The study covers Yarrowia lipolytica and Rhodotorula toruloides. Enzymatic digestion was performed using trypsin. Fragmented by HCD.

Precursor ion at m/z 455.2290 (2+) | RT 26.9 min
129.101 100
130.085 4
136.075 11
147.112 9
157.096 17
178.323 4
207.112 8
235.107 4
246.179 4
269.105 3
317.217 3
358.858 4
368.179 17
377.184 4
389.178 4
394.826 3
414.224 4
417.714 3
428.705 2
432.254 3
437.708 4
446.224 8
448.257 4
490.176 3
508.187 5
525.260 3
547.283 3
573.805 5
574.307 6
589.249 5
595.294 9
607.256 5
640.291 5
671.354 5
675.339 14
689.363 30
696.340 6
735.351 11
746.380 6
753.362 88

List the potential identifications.
GVGTM(+15.99)MAVK
Estimated confidence: 0.95

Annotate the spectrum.
129.101 a2+
130.085 y1-NH3+
147.112 y1+
157.096 b2+
246.179 y2+
317.217 y3+
368.179 y7-H2O++
377.184 y7++
417.714 y8-H2O++
446.224 precursor-H2O++
448.257 y4+
595.294 y5+
689.363 y7-CH4SO+
696.340 y6+
735.351 y7-H2O+
753.362 y7+